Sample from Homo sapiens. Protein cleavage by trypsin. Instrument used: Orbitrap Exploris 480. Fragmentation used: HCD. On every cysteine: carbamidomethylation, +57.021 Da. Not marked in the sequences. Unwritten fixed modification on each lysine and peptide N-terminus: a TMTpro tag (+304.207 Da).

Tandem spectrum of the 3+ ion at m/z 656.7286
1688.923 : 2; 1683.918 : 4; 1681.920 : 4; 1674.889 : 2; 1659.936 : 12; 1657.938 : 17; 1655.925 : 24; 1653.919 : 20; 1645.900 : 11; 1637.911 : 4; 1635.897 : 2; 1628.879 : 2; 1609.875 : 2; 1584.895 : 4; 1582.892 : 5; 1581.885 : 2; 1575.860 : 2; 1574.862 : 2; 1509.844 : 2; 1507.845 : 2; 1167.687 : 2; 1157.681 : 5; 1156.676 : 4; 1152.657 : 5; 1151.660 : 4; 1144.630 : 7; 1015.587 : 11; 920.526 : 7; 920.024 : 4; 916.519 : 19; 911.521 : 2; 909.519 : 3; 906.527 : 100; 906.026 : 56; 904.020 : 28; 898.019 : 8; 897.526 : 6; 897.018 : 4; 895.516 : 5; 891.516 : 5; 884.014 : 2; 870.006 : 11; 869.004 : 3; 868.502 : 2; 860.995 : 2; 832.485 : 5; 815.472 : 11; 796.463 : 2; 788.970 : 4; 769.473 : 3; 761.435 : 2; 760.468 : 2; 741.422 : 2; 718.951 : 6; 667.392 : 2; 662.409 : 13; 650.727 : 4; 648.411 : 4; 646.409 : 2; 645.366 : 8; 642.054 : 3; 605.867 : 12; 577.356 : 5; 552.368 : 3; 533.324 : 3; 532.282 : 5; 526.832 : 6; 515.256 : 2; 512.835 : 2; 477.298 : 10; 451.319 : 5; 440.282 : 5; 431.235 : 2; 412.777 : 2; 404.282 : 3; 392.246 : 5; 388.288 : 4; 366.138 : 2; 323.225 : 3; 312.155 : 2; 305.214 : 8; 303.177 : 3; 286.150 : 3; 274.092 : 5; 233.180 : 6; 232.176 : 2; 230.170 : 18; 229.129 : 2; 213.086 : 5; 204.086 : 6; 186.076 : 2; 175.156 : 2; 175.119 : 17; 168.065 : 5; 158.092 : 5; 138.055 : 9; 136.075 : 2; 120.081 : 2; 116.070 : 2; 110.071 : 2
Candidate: SKEVTGIITQGAR
Match probability: 99%
Runners-up: none
Calculated monoisotopic mass: 1967.1661 Da; Error: -1.1 ppm; Bond coverage: 11 of 12; Neutral mass: 1967.164 Da; Specificity: one end was not made by the enzyme; Order not fixed by the main ion series: G11-A12
Assignments: y1-NH3 at 158.09; y1 at 175.12; y2-NH3 at 229.13; y3-NH3 at 286.15; y3 at 303.18; intact tag at 305.21; b1 at 392.25; b2(2+) at 412.78; y4 at 431.24; b3(2+) at 477.30; y5-NH3 at 515.26; b4(2+) at 526.83; y5 at 532.28; b5(2+) at 577.36; b6(2+) at 605.87; y6 at 645.37; p-H2O(3+) at 650.73; b7(2+) at 662.41; b8(2+) at 718.95; y7-NH3 at 741.42; b9-H2O(2+) at 760.47; b9(2+) at 769.47; y12(2+) at 788.97; y8 at 815.47; b12(2+) at 897.53; y9 at 916.52; y10 at 1015.59; y11 at 1144.63